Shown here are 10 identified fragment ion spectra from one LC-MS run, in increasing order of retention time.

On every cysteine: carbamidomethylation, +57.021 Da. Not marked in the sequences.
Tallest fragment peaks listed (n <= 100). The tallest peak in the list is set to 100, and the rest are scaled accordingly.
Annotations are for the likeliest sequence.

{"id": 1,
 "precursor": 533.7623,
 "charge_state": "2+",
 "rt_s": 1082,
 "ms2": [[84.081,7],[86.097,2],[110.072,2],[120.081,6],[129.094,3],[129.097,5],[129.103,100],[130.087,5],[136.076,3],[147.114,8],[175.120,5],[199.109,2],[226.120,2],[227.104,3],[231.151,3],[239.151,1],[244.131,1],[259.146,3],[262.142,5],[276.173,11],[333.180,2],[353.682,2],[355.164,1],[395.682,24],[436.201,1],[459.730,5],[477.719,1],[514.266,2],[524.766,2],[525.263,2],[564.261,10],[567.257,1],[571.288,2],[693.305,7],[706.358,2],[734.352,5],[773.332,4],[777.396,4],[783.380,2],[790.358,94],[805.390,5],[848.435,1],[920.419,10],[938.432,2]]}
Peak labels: 147.11 (y1+ +K), 262.14 (y2+ +D), 333.18 (y3+ +A), 514.27 (b4+), 571.29 (b5+ +G), 734.35 (b6+ +Y), 805.39 (b7+ +A), 920.42 (b8+ +D), 129.10 (y1-H2O+), 130.09 (y1-NH3+), 244.13 (y2-H2O+), 239.15 (b2-NH3+), 706.36 (a6+), 777.40 (a7+), 524.77 (precursor-H2O++), 84.08 (K-NH3 immonium), 136.08 (Y immonium), 525.26 (precursor-H2O++ isotope)
Leading candidate: VREEGYADK
Confidence: strong
Close rivals: none close
Further peaks fit a co-eluting peptide: FKPEQCTR/2 at m/z 533.26, with 175.12 (y1+), 276.17 (b2+), 436.20 (y3+), 564.26 (y4+), 693.31 (y5+), 790.36 (b6+)

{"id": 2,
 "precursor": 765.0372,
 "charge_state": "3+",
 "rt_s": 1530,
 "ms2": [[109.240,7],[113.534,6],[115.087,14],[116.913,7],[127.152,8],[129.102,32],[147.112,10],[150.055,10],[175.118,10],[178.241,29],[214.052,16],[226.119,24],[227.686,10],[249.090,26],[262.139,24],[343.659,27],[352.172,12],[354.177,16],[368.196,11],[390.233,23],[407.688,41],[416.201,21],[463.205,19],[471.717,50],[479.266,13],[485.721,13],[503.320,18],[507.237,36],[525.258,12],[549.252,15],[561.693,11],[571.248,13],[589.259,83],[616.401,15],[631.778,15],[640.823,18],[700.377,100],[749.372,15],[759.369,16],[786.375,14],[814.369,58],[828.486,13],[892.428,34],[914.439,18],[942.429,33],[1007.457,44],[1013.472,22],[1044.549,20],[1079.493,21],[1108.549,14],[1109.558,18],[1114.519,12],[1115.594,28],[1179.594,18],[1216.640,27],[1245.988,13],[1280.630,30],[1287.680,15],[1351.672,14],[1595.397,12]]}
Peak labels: 147.11 (y1+ +K), 262.14 (y2+ +D), 390.23 (y3+ +K), 503.32 (y4+ +L), 616.40 (y5+ +I), 1108.55 (y9+), 1179.59 (y10+ +A), 1280.63 (y11+ +T), 640.82 (y11++), 1351.67 (y12+ +A), 589.26 (b5+), 343.66 (b6++ +P), 814.37 (b7+ +Q), 407.69 (b7++), 942.43 (b8+ +Q), 471.72 (b8++), 1013.47 (b9+ +A), 507.24 (b9++), 1114.52 (b10+ +T), 129.10 (y1-H2O+), 828.49 (y7-CH4SO+), 1115.59 (y10-CH4SO+), 1216.64 (y11-CH4SO+), 1287.68 (y12-CH4SO+), 571.25 (b5-H2O+), 463.21 (b8-NH3++), 549.25 (b10-NH3++), 786.38 (a7+), 759.37 (precursor-NH3+++), 226.12 (int. PQ), 354.18 (int. PQQ), 1109.56 (y9+ isotope)
Leading candidate: SERDTPQQATATDM[Oxidation]EILKDK
Confidence: very strong
Close rivals: none close

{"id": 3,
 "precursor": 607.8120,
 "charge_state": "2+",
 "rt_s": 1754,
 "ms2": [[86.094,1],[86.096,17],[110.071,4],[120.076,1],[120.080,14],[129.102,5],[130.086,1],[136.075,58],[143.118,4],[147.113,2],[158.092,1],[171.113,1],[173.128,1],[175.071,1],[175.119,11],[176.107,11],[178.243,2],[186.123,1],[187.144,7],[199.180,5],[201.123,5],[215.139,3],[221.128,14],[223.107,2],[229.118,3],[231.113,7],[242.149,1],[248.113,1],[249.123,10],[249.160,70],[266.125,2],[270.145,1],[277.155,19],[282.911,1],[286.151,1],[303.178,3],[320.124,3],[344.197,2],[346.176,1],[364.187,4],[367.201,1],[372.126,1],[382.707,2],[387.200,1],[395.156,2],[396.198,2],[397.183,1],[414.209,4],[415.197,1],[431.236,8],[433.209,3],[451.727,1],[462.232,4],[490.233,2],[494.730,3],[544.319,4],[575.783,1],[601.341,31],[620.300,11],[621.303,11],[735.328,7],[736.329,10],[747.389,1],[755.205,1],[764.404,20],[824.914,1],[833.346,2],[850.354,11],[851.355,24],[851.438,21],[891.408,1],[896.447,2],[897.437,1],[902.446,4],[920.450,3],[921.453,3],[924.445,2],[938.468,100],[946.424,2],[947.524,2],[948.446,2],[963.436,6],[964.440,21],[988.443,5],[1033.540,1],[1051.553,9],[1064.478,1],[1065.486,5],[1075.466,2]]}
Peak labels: 175.12 (y1+ +R), 303.18 (y2+ +Q), 431.24 (y3+ +Q), 544.32 (y4+ +I), 601.34 (y5+ +G), 764.40 (y6+ +Y), 382.71 (y6++), 851.44 (y7+ +S), 938.47 (y8+ +S), 1051.55 (y9+ +L), 277.16 (b2+ +YL), 364.19 (b3+ +S), 158.09 (y1-NH3+), 286.15 (y2-NH3+), 414.21 (y3-NH3+), 920.45 (y8-H2O+), 1033.54 (y9-H2O+), 346.18 (b3-H2O+), 433.21 (b4-H2O+), 249.16 (a2+), 143.12 (int. GI-CO), 171.11 (int. GI), 173.13 (int. LS-CO), 175.07 (int. SS), 201.12 (int. LS), 242.15 (int. IQ), 395.16 (int. SSYG), 86.10 (L/I immonium), 136.08 (Y immonium), 921.45 (y8-H2O+ isotope)
Leading candidate: YLSSYGIQQR
Confidence: very strong
Close rivals: none close
Further peaks fit a co-eluting peptide: FTIDDGTGTER/2 at m/z 606.28, with 249.12 (b2+), 462.23 (y4+), 620.30 (y6+), 735.33 (y7+), 850.35 (y8+), 963.44 (y9+), 1064.48 (y10+)

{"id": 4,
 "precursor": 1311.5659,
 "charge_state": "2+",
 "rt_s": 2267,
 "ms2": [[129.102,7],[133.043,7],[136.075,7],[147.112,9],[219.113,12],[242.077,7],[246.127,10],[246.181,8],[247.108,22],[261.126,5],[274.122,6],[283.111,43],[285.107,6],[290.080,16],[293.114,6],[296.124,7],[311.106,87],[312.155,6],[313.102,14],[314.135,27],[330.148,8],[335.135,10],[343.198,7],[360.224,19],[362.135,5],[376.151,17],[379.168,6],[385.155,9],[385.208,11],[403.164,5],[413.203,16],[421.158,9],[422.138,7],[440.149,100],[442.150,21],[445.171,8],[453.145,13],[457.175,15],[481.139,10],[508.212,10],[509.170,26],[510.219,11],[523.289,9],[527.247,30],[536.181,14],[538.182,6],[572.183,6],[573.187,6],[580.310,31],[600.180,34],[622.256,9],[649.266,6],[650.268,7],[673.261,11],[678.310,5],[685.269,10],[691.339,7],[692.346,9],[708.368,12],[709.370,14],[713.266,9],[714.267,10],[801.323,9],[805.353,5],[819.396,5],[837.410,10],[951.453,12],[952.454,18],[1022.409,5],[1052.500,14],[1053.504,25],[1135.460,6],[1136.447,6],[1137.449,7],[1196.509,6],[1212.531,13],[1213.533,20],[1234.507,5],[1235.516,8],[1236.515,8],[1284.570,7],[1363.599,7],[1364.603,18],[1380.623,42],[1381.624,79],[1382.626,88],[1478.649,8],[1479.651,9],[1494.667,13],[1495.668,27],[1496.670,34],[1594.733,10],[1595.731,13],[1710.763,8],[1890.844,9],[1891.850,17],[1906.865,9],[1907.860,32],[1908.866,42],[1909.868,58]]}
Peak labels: 147.11 (y1+ +K), 246.18 (y2+ +V), 1909.87 (y17+), 311.11 (b2+ +M[Oxidation]Y), 440.15 (b3+ +E), 600.18 (b4+ +C), 713.27 (b5+ +L), 129.10 (y1-H2O+), 1479.65 (y13-H2O+), 1891.85 (y17-H2O+), 247.11 (b2-CH4SO+), 376.15 (b3-CH4SO+), 422.14 (b3-H2O+), 536.18 (b4-CH4SO+), 649.27 (b5-CH4SO+), 283.11 (a2+), 572.18 (a4+), 685.27 (a5+), 296.12 (int. PTD-H2O), 314.14 (int. PTD), 385.16 (int. ECL-H2O), 403.16 (int. ECL), 413.20 (int. PTDV), 453.15 (int. YEC), 527.25 (int. PTDVN), 133.04 (C(cam) immonium), 136.08 (Y immonium)
Leading candidate: M[Oxidation]YECLPTDVNPTCTNEQGYSVK
Confidence: strong
Close rivals: none close

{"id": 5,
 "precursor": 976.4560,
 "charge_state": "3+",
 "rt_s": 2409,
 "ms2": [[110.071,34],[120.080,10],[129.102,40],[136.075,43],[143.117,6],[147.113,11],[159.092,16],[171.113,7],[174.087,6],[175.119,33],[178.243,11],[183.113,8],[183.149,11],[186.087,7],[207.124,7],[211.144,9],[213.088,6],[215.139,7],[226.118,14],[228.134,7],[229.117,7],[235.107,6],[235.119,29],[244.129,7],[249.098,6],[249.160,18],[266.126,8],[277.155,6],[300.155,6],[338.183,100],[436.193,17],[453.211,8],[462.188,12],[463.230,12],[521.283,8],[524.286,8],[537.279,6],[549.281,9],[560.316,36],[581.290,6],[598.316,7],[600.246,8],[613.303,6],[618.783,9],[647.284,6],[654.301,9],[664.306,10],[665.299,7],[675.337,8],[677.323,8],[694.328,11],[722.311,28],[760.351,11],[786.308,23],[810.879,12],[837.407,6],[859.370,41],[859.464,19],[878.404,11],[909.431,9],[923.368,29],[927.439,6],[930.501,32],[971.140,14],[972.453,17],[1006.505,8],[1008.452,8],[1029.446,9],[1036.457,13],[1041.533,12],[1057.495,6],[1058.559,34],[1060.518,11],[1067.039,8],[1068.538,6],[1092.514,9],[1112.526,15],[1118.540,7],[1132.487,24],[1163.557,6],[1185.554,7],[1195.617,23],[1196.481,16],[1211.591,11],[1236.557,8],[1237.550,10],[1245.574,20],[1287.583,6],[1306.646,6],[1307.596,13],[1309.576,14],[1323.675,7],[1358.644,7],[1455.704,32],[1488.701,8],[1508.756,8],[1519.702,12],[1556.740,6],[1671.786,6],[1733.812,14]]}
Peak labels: 175.12 (y1+ +R), 338.18 (y2+ +Y), 453.21 (y3+ +D), 600.25 (y4+ +M[Oxidation]), 786.31 (y6+ +GE), 923.37 (y7+ +H), 462.19 (y7++), 1036.46 (y8+ +I), 1196.48 (y9+ +C), 1309.58 (y10+ +L), 1519.70 (y12+ +PI), 760.35 (y12++), 810.88 (y13++ +T), 909.43 (y22+++), 436.19 (b4+), 549.28 (b5+ +L), 664.31 (b6+ +D), 878.40 (b8+ +VD), 1006.51 (b9+ +K), 1307.60 (b11+ +WD), 654.30 (b11++), 722.31 (y6-CH4SO+), 859.37 (y7-CH4SO+), 972.45 (y8-CH4SO+), 1132.49 (y9-CH4SO+), 1245.57 (y10-CH4SO+), 1358.64 (y11-CH4SO+), 1455.70 (y12-CH4SO+), 1671.79 (y14-CH4SO+), 647.28 (b6-NH3+), 174.09 (a2+), 521.28 (a5+), 463.23 (int. PHLD), 677.32 (int. PHLDVD), 110.07 (H immonium), 136.08 (Y immonium), 159.09 (W immonium)
Leading candidate: NSPHLDVDKWDTPILCIHGEM[Oxidation]DYR
Confidence: very strong
Close rivals: none close
Further peaks fit a co-eluting peptide: AVAQHPHELITYGGNGAVFQNWAQYR/3 at m/z 976.48, with 171.11 (b2+), 537.28 (y4+), 837.41 (y6+), 1112.53 (y8+), 1211.59 (y9+)

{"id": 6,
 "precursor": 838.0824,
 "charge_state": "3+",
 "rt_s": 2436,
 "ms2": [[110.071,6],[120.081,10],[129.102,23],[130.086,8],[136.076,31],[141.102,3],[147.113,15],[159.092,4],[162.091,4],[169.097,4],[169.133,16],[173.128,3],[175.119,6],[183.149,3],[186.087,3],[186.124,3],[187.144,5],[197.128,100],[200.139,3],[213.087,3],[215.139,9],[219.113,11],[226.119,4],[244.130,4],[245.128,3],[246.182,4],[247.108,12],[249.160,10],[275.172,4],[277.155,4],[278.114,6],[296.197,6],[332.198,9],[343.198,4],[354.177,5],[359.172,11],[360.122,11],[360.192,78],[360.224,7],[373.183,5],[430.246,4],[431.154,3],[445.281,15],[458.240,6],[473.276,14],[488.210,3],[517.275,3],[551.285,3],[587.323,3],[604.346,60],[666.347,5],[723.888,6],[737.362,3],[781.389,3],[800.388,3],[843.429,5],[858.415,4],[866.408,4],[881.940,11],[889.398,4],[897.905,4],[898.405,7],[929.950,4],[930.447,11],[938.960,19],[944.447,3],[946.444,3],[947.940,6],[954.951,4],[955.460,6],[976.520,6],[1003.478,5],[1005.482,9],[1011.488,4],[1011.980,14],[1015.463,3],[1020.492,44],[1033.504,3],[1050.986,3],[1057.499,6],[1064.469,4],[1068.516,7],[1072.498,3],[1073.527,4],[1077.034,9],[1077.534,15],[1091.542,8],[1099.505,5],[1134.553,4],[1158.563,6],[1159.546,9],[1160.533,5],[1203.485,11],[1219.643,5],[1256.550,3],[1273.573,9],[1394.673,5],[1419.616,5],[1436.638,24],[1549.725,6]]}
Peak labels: 147.11 (y1+ +K), 275.17 (y3+ +GA), 551.29 (y5+ +FE), 737.36 (y6+ +W), 866.41 (y7+ +E), 1394.67 (y12+), 244.13 (b2+ +KD), 858.42 (b9+), 1005.48 (b10+ +F), 129.10 (y1-H2O+), 130.09 (y1-NH3+), 200.14 (y2-H2O+), 226.12 (b2-H2O+), 120.08 (F immonium), 159.09 (W immonium)
Leading candidate: KDGVVNMGGFIATNNKEWFEGAK
Confidence: strong
Close rivals: none close

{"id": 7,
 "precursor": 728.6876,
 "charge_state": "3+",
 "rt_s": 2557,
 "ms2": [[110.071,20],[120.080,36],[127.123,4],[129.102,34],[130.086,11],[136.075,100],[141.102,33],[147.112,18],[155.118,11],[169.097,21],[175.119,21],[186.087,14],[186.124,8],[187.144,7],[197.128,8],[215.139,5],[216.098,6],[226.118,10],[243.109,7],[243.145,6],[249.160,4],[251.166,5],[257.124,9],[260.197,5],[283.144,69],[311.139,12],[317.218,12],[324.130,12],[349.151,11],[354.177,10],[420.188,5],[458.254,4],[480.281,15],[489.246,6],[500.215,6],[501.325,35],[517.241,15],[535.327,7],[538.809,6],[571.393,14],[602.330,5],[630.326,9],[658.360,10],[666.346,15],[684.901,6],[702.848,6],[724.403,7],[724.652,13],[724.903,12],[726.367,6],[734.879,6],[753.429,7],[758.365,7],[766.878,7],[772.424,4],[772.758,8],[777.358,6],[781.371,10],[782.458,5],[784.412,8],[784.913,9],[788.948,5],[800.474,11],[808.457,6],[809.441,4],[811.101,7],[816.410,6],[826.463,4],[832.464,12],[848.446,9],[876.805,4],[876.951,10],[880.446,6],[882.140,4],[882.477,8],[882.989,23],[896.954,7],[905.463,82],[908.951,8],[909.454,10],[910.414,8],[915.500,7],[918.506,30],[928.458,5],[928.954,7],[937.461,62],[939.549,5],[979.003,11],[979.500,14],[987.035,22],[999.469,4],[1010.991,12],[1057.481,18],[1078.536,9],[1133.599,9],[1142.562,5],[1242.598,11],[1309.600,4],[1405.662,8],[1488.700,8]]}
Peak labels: 175.12 (y1+ +R), 501.33 (y4+ +GIR), 251.17 (y4++), 800.47 (y7+ +LAD), 915.50 (y8+ +D), 458.25 (y8++), 702.85 (y12++), 766.88 (y13++ +Q), 816.41 (y14++ +V), 880.45 (y16++ +GA), 908.95 (y17++ +G), 937.46 (y18++ +G), 1010.99 (y19++ +F), 311.14 (b2+ +YF), 782.46 (y7-H2O+), 734.88 (y13-CH4SO++), 758.37 (y13-NH3++), 784.41 (y14-CH4SO++), 848.45 (y16-CH4SO++), 876.95 (y17-CH4SO++), 905.46 (y18-CH4SO++), 928.46 (y18-H2O++), 928.95 (y18-NH3++), 979.00 (y19-CH4SO++), 283.14 (a2+), 186.09 (int. GGA), 243.11 (int. GGGA), 120.08 (F immonium), 136.08 (Y immonium), 784.91 (y14-CH4SO++ isotope), 909.45 (y17++ isotope), 979.50 (y19-CH4SO++ isotope)
Leading candidate: YFGGGAVQM[Oxidation]NIDDLADGIRR
Confidence: very strong
Close rivals: none close

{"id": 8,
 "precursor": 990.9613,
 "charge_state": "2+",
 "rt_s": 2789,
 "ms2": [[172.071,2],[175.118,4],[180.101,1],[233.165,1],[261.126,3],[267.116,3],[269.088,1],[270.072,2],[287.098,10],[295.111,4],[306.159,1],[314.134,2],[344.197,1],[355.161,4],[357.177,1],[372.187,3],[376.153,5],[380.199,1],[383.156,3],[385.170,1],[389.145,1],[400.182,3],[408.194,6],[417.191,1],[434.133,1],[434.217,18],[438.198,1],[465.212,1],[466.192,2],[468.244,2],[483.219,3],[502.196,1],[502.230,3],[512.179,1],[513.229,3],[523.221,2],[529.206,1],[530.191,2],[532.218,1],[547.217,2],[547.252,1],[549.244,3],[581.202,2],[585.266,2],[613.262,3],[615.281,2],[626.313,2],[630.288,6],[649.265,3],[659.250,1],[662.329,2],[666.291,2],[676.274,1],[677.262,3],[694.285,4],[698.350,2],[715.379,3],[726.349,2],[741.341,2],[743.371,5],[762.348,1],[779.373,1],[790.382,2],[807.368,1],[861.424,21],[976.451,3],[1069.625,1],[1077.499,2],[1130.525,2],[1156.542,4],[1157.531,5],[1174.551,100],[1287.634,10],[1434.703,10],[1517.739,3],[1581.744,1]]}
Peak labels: 175.12 (y1+ +R), 306.16 (y2+ +M), 434.22 (y3+ +Q), 549.24 (y4+ +D), 662.33 (y5+ +I), 790.38 (y6+ +Q), 861.42 (y7+ +A), 976.45 (y8+ +D), 1077.50 (y9+ +T), 1174.55 (y10+ +P), 1287.63 (y11+ +I), 1434.70 (y12+ +F), 1581.74 (y13+ +M[Oxidation]), 172.07 (b2+ +GN), 287.10 (b3+ +D), 400.18 (b4+ +L), 547.22 (b5+ +M[Oxidation]), 694.29 (b6+ +F), 807.37 (b7+ +I), 417.19 (y3-NH3+), 532.22 (y4-NH3+), 1156.54 (y10-H2O+), 1157.53 (y10-NH3+), 1517.74 (y13-CH4SO+), 269.09 (b3-H2O+), 270.07 (b3-NH3+), 383.16 (b4-NH3+), 483.22 (b5-CH4SO+), 529.21 (b5-H2O+), 530.19 (b5-NH3+), 630.29 (b6-CH4SO+), 676.27 (b6-H2O+), 677.26 (b6-NH3+), 743.37 (b7-CH4SO+), 372.19 (a4+), 666.29 (a6+), 779.37 (a7+), 261.13 (int. LM[Oxidation]), 267.12 (int. M[Oxidation]F-CO), 295.11 (int. M[Oxidation]F), 314.13 (int. PTD), 357.18 (int. QID), 376.15 (int. DLM[Oxidation]), 385.17 (int. PTDA), 408.19 (int. LM[Oxidation]F), 513.23 (int. PTDAQ), 523.22 (int. DLM[Oxidation]F), 626.31 (int. PTDAQI)
Leading candidate: GNDLM[Oxidation]FIPTDAQIDQMR
Confidence: very strong
Close rivals: none close

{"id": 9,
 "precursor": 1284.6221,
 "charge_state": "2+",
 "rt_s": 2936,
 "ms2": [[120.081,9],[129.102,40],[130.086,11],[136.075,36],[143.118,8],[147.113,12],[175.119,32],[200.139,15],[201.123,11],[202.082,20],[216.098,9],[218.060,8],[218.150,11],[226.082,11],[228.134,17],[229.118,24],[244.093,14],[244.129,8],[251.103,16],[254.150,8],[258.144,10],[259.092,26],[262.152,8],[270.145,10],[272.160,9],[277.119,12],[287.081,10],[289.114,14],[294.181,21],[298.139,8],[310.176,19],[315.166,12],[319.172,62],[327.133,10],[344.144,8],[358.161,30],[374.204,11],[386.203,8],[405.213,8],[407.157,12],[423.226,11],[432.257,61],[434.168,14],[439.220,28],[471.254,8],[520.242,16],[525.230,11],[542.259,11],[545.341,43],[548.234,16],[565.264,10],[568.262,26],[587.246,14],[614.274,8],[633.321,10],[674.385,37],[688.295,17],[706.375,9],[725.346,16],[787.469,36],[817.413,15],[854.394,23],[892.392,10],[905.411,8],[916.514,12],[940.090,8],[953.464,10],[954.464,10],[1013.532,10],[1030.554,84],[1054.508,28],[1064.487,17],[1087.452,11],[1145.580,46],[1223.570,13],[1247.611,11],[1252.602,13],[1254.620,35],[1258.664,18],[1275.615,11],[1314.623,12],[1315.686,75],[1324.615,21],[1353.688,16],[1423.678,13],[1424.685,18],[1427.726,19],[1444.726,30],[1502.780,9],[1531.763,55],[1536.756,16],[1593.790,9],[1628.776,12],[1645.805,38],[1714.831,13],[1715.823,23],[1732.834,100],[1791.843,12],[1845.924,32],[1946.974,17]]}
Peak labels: 147.11 (y1+ +K), 294.18 (y2+ +F), 423.23 (y3+ +E), 725.35 (y6+ +NST), 854.39 (y7+ +E), 953.46 (y8+ +V), 1054.51 (y9+ +T), 1254.62 (y11+ +SI), 1353.69 (y12+ +V), 310.18 (b3+ +[Gln->pyro-Glu]-QVV), 439.22 (b4+ +E), 568.26 (b5+ +E), 1087.45 (b9+), 1314.62 (b11+ +KV), 1714.83 (b15+), 129.10 (y1-H2O+), 130.09 (y1-NH3+), 405.21 (y3-H2O+), 1593.79 (y14-NH3+), 1275.62 (precursor-H2O++), 120.08 (F immonium), 954.46 (y8+ isotope), 1715.82 (b15+ isotope)
Leading candidate: [Gln->pyro-Glu]-QVVEEFENEKVSITVENSTEFK
Confidence: very strong
Close rivals: none close
Further peaks fit a co-eluting peptide: YAVENNNNLLVTGYADSATGTPQR/2 at m/z 1284.62, with 175.12 (y1+), 817.41 (y8+), 1223.57 (y12+), 1324.62 (y13+), 1423.68 (y14+)

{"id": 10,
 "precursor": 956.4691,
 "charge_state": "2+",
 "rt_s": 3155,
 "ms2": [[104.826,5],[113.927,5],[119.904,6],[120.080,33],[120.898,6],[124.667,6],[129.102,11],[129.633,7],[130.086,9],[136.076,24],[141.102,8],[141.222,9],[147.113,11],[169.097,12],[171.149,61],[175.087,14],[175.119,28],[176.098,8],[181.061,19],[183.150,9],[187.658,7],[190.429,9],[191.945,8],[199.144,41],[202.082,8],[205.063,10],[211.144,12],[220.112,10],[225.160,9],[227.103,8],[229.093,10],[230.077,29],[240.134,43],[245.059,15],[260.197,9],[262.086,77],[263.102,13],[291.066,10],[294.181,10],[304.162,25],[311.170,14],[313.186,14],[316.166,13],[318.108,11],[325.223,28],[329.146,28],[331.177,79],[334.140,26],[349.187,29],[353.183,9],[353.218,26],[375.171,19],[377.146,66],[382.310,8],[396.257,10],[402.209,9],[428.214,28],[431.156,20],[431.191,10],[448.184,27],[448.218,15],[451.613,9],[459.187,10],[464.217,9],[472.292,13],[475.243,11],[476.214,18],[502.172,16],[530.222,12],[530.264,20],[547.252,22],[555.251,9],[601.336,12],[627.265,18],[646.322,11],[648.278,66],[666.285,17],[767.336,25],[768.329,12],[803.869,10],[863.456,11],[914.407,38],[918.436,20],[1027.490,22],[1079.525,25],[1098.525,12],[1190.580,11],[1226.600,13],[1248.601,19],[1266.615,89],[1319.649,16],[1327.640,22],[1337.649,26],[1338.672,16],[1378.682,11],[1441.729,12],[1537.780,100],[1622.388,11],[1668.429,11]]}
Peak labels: 175.12 (y1+ +R), 475.24 (y3+ +WN), 863.46 (y6+ +QFL), 1079.53 (y8+ +SE), 1226.60 (y9+ +F), 1327.64 (y10+ +T), 1537.78 (y12+ +PL), 262.09 (b2+ +NM[Oxidation]), 375.17 (b3+ +L), 245.06 (b2-NH3+), 311.17 (b3-CH4SO+), 120.08 (F immonium)
Leading candidate: NM[Oxidation]LPLTFSEQFLWNR
Confidence: strong
Close rivals: none close

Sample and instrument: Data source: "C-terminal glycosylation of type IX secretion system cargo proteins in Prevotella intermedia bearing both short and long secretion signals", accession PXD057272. The sample was obtained from Prevotella intermedia ATCC 25611 = DSM 20706. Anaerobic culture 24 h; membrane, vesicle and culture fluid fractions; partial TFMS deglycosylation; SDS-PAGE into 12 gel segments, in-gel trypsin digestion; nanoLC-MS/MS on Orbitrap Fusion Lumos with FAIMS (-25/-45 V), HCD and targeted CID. Sample details: strain: ATCC 25611; medium: brain-heart infusion and tryptic soy broth with hemin, vitamin K and cysteine; time: 24 h growth. Peptides were produced with trypsin as the protease. Which instrument? Orbitrap Fusion Lumos.